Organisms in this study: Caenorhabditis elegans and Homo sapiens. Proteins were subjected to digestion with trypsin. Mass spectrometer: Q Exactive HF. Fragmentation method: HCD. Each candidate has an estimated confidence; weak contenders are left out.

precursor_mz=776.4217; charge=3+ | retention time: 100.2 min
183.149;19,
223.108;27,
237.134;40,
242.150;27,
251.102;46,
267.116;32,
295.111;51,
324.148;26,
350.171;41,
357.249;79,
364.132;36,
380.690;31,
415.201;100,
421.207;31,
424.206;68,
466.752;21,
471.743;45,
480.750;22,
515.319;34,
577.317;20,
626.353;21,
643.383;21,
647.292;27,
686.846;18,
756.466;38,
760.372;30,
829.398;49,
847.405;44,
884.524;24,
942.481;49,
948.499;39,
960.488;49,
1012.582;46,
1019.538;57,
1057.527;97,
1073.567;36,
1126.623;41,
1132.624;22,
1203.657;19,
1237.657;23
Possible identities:
  VHGSHELSILQNGAQLQGTPIK, 0.99
Elemental formula: C101H167N31O32
Precursor mass error: +1.7 ppm
Matched intensity: 64%
Bond coverage: 14 of 21
Neutral mass: 2326.243 Da
Residues whose order the peaks leave open: V1-H2, G3-E6, G18-T19, P20-K22
Marked peaks:
357.249 → y3
515.319 → y5
643.383 → y6
756.466 → y7
884.524 → y8
1012.582 → y10
1126.623 → y11
237.134 → b2
647.292 → b6
324.148 → b6^2
760.372 → b7
380.690 → b7^2
847.405 → b8
424.206 → b8^2
960.488 → b9
480.750 → b9^2
1073.567 → b10
686.846 → b13^2
626.353 → y6-NH3
1237.657 → y12-NH3
829.398 → b8-H2O
415.201 → b8-H2O^2
942.481 → b9-H2O
471.743 → b9-H2O^2
242.150 → int. LQ
Further peaks fit a co-eluting peptide: SYVAIAGEGSAITSVK, charge 2, m/z 776.91; its peaks: b2 251.102, b3 350.171, b4 421.207, y10 948.499, y11 1019.538, y12 1132.624, y13 1203.657